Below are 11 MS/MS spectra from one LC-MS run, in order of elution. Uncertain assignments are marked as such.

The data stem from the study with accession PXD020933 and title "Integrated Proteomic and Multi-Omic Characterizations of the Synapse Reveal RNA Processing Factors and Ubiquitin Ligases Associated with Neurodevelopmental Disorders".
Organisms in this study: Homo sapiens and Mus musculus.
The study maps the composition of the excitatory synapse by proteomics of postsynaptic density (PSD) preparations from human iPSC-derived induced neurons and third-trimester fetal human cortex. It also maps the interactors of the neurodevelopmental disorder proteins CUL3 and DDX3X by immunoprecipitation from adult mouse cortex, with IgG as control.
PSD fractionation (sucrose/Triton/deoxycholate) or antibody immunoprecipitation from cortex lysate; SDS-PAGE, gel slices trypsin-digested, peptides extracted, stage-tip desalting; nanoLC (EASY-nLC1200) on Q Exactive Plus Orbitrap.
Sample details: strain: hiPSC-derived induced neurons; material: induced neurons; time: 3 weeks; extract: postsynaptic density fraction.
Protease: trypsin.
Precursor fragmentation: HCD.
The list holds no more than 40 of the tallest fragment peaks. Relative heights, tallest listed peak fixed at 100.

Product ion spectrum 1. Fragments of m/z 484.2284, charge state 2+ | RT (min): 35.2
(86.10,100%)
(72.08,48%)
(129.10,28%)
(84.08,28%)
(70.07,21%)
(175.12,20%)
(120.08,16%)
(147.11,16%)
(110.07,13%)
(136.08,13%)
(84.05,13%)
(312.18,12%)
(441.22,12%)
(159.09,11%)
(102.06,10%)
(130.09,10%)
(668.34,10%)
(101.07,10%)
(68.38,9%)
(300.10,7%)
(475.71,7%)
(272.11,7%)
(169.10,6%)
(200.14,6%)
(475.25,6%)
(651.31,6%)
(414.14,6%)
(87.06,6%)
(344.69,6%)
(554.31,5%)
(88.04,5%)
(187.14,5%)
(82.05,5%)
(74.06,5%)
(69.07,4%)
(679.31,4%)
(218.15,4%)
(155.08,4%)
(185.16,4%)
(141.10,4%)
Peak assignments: {"V immonium": 72.08, "E-H2O immonium": 84.05, "L/I immonium": 86.10, "N immonium": 87.06, "E immonium": 102.06, "H immonium": 110.07, "y1": 175.12, "a3": 272.11, "b3": 300.10, "y2": 312.18, "b4": 414.14, "y3": 441.22, "prec-NH3++": 475.71, "y4": 554.31, "y5-NH3": 651.31, "y5": 668.34}
Top hit: C(+39.99)GVNLEHR
Probability correct: 0.65
Close rivals: anything else (prob. 0.35)
Observed mass: 966.442 Da

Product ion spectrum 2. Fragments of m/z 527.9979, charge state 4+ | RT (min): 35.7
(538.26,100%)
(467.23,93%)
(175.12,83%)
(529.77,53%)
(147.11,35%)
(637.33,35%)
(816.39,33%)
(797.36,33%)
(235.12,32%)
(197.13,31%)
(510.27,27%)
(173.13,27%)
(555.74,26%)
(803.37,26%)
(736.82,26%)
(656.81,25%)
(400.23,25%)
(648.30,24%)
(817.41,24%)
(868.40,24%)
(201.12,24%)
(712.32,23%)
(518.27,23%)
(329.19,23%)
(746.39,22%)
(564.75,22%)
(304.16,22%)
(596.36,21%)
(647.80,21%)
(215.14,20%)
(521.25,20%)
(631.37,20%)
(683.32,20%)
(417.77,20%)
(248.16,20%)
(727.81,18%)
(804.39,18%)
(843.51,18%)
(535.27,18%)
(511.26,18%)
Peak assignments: {"y1": 175.12, "internal-PH": 235.12, "y2": 304.16, "internal-KRD": 400.23, "y3": 467.23, "y4": 538.26, "b8-H2O++": 555.74, "b8++": 564.75, "y5": 637.33, "b10-H2O++": 647.80, "b10-NH3++": 648.30, "b10++": 656.81, "b11-H2O++": 727.81, "b11++": 736.82, "y6": 797.36, "y7": 868.40}
Top hit: (+42.01)-YC(+57.02)EKRDPHLAC(+57.02)VAYER
Probability correct: 0.85
Close rivals: anything else (prob. 0.15)
Molecular formula: C90H137N27O28S2; Calculated monoisotopic mass: 2107.9568 Da; Precursor error: +2.7 ppm; Observed mass: 2107.962 Da; Order not shown by the fragments: Y1-H8

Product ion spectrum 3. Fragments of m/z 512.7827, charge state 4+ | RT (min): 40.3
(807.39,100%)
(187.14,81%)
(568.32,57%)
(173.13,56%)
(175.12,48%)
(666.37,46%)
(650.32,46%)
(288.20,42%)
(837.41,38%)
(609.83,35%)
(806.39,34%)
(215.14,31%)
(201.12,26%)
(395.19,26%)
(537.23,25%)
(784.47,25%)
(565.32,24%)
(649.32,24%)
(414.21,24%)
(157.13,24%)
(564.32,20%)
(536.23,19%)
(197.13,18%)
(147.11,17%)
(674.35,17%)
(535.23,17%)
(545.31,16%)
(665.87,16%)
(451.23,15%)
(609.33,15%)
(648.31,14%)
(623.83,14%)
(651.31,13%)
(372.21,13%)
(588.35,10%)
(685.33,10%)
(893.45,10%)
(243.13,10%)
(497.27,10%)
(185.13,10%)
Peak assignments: {"y1": 175.12, "b4": 414.21, "y15+++": 545.31, "y5": 588.35, "b7": 685.33, "y7": 784.47}
Top hit: RAADPSSLQSHIPVLDKGR picked at isotope +1
Probability correct: 0.50
Close rivals: anything else (prob. 0.50)
Observed mass: 2047.102 Da (M+1 peak)

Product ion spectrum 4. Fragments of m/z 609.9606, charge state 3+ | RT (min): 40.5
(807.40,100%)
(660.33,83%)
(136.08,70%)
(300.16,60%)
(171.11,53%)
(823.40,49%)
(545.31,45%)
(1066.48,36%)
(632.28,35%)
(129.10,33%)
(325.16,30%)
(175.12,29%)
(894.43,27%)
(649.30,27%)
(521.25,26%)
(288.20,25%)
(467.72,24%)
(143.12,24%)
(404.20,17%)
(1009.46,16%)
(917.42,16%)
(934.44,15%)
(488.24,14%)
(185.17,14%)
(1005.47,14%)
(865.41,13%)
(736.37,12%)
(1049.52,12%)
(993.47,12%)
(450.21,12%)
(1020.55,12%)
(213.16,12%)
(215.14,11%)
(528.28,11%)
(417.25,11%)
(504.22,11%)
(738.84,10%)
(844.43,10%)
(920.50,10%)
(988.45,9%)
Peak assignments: {"Y immonium": 136.08, "internal-LG-CO": 143.12, "internal-LG": 171.11, "y1": 175.12, "y2": 288.20, "b6++": 325.16, "y3": 417.25, "b4": 450.21, "b9++": 467.72, "b5-NH3": 504.22, "b5": 521.25, "y4-NH3": 528.28, "y4": 545.31, "b6-NH3": 632.28, "b6": 649.30, "y5": 660.33, "y6": 823.40, "y7": 894.43, "b9-NH3": 917.42, "b9": 934.44, "b10-NH3": 988.45, "b10": 1005.47, "y8": 1009.46, "y9": 1066.48}
Top hit: (+26.02)-QASHAQLGDAYDQEIR
Probability correct: 0.55
Close rivals: anything else (prob. 0.45)
Observed mass: 1826.860 Da

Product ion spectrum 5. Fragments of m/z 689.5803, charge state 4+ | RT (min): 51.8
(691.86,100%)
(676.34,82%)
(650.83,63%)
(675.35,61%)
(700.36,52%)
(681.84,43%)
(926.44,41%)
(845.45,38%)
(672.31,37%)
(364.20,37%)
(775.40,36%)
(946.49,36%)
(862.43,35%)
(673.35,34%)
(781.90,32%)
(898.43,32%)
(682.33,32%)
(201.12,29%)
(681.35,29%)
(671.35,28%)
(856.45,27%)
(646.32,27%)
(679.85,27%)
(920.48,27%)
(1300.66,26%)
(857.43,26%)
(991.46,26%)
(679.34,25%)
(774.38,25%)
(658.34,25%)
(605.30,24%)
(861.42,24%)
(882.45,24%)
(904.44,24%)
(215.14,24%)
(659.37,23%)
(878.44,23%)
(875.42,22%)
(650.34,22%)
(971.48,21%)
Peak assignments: {"internal-TI": 215.14, "b3": 364.20, "b6": 605.30, "y11++": 650.83, "b7-H2O": 658.34, "b7": 676.34, "y12-NH3++": 691.86, "y12++": 700.36, "b8": 775.40, "y13++": 781.90, "y7": 856.45, "b9": 904.44, "y15++": 926.44, "y8": 971.48, "y11": 1300.66}
Top hit: (+26.02)-VHTPSGAVEEC(+57.02)YVSELDSDKHTIR
Probability correct: 0.35
Close rivals: anything else (prob. 0.65)
Observed mass: 2754.292 Da

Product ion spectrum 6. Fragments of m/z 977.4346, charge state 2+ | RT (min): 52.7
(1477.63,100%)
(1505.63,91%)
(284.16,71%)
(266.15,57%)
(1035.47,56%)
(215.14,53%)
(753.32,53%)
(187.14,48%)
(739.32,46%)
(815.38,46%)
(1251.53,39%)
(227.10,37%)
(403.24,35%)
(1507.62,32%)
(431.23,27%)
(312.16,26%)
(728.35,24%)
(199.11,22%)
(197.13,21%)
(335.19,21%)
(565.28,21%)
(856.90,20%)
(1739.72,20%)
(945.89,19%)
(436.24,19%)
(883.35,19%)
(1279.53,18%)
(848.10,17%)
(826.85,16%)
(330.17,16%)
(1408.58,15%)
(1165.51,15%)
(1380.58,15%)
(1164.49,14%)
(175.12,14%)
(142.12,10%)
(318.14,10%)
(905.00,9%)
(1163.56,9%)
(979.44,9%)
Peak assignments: {"a2": 187.14, "b2-H2O": 197.13, "internal-PE-CO": 199.11, "b2": 215.14, "internal-PE": 227.10, "b3-H2O": 284.16, "y3": 335.19, "b4-H2O": 431.23, "y4": 436.24, "y5": 565.28, "y6": 728.35, "y13++": 753.32, "y7": 815.38, "y14++": 826.85, "y9": 1035.47, "y11": 1279.53, "y12": 1408.58, "y13": 1505.63, "y15": 1739.72}
Top hit: ITSFPES(+27.99)EGYSYETSTK
Probability correct: 0.70
Close rivals: ITS(+27.99)FPESEGYSYETSTK (prob. 0.15); anything else (prob. 0.15)
Too few site-determining ions to place the modification firmly.
Organism: Homo sapiens; Observed mass: 1952.855 Da

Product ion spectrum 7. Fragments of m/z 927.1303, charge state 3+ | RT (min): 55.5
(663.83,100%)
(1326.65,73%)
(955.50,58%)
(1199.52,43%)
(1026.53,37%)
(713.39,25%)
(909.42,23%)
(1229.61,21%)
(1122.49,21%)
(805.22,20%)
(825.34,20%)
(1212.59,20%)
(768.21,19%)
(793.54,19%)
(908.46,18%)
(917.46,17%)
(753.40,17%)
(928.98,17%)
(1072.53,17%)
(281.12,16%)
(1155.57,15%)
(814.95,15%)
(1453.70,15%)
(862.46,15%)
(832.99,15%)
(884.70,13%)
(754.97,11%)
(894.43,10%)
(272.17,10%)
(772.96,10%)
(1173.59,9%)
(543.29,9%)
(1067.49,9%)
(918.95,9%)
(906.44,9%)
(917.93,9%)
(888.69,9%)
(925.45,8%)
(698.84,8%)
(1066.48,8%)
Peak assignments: {"y2": 272.17, "y5": 543.29, "y16++": 698.84, "y7": 713.39, "y11": 955.50, "y12": 1026.53, "y13": 1155.57, "y14": 1212.59, "y17": 1453.70}
Top hit: IKSMFLQM(+15.99)GTTAGPSGEAGGGAGLAEAPR picked at isotope +1
Probability correct: 0.50
Close rivals: IKSM(+15.99)FLQMGTTAGPSGEAGGGAGLAEAPR picked at isotope +1 (prob. 0.35); anything else (prob. 0.15)
Too few site-determining ions to place the modification firmly.
Organism: Homo sapiens; Observed mass: 2778.369 Da (M+1 peak)

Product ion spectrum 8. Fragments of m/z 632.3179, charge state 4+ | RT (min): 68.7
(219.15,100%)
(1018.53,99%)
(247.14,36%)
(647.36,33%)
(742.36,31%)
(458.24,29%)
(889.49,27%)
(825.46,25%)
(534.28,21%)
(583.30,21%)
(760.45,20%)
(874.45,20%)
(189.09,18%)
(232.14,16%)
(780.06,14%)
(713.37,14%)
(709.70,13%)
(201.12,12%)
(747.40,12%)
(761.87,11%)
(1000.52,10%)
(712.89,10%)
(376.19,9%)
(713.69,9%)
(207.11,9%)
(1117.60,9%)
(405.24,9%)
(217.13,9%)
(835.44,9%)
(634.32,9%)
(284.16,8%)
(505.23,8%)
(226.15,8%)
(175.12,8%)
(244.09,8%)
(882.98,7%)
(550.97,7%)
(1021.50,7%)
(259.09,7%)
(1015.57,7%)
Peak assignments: {"y1": 175.12, "b2": 189.09, "y2": 232.14, "b3-H2O": 284.16, "y4": 458.24, "y14+++": 583.30, "y12-H3PO4++": 712.89, "y18+++": 742.36, "y12++": 761.87, "y19+++": 780.06, "y14-H3PO4++": 825.46, "y14++": 874.45, "y15-H3PO4++": 882.98, "b10": 1117.60}
Top hit: TSLSFQDPKLELQFPRT(+79.97)PEGR
Probability correct: 0.80
Close rivals: anything else (prob. 0.20)
Observed mass: 2525.242 Da

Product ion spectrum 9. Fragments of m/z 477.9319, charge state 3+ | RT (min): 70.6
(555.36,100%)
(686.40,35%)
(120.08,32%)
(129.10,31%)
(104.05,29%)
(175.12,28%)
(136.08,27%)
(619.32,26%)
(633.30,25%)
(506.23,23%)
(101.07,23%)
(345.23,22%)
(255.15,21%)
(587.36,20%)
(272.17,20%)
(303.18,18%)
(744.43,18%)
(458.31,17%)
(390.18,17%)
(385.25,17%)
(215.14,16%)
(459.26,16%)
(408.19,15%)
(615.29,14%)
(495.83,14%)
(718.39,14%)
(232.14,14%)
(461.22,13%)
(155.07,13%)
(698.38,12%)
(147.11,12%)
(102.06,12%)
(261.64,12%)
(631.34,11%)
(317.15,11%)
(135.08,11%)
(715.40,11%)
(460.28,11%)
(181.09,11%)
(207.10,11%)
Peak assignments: {"Q immonium": 101.07, "M immonium": 104.05, "y1": 175.12, "y2-NH3": 255.15, "y2": 272.17, "b5++": 317.15, "y3": 385.25, "b3-H2O": 390.18, "b3": 408.19, "y5": 555.36, "b5-H2O": 615.29, "b5": 633.30, "y6": 686.40}
Top hit: (+42.01)-LHDPQLMGIIPR
Probability correct: 0.90
Molecular formula: C64H106N18O17S; Calculated monoisotopic mass: 1430.7704 Da; Precursor error: +2.4 ppm; Observed mass: 1430.774 Da; Order not shown by the fragments: L1-D3, P4-Q5, G8-I9

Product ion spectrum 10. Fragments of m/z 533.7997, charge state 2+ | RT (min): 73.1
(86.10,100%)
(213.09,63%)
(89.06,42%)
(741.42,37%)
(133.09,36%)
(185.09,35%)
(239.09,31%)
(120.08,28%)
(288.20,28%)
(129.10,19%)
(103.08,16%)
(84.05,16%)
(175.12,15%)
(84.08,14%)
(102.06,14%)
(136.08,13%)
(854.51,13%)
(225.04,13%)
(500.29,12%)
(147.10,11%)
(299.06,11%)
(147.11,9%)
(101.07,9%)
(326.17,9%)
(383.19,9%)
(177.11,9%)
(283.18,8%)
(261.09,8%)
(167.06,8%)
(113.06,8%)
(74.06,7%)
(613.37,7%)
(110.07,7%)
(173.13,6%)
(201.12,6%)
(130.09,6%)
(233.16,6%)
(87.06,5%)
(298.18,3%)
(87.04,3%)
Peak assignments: {"L/I immonium": 86.10, "y1": 175.12, "a2": 185.09, "b2": 213.09, "y2": 288.20, "a3": 298.18, "b3": 326.17, "b4": 383.19, "y4": 500.29, "y5": 613.37, "y7": 741.42, "y8": 854.51}
Top hit: (+26.02)-DALGALPDLR
Probability correct: 0.85
Close rivals: anything else (prob. 0.15)
Calculated monoisotopic mass: 1065.5819 Da; Precursor error: +2.8 ppm; Observed mass: 1065.585 Da; Order not shown by the fragments: D1-A2, P7-D8

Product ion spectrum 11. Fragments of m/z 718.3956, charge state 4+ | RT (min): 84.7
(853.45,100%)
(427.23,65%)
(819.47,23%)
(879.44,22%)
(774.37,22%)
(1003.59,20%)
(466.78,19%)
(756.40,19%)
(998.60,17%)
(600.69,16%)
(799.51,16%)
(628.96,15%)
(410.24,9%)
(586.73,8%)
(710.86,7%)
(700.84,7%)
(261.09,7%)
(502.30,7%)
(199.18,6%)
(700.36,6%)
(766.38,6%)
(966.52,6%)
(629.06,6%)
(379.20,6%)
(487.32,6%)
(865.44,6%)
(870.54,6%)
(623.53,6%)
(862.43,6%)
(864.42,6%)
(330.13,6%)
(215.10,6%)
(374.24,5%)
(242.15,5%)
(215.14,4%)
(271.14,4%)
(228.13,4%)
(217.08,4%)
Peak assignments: {"y3": 374.24, "y4": 487.32, "b13-H2O++": 700.84, "b14++": 774.37, "y7": 799.51, "y8": 870.54, "b16++": 879.44, "y9": 998.60}
Top hit: DKNLM(+15.99)NSGAKETLEPLIQAAQLLQVK picked at isotope +2
Probability correct: 0.90
Molecular formula: C124H214N34O41S; Calculated monoisotopic mass: 2867.5426 Da; Observed mass: 2869.553 Da (M+2 peak); Order not shown by the fragments: D1-E14, P15-L16, A20-L22, Q24-K26